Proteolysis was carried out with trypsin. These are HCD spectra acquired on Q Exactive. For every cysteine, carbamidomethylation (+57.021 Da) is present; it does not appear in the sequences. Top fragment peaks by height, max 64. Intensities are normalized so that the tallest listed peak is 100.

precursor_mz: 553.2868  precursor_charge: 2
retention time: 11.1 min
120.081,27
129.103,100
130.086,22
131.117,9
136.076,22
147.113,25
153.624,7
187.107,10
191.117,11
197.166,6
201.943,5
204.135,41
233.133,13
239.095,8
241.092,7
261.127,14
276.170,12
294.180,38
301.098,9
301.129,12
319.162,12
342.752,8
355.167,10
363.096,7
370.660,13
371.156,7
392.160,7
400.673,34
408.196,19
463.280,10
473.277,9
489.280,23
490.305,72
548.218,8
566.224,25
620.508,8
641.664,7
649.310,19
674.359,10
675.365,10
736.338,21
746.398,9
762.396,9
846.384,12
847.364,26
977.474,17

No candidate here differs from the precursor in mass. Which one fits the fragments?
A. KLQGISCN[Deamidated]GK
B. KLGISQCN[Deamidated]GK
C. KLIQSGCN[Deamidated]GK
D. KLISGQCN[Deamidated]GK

Candidate A: KLQGISCN[Deamidated]GK. The b and y ion matches total 6 for A, 4 for B, 4 for C and 4 for D.

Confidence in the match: 99%
Fragment matches:
147.113	y1
204.135	y2
319.162	y3
566.224	y5
736.338	y7
977.474	y9
129.103	y1-H2O
130.086	y1-NH3
187.107	y2-NH3
548.218	y5-H2O
846.384	y8-H2O
847.364	y8-NH3
363.096	SCN[Deamidated] internal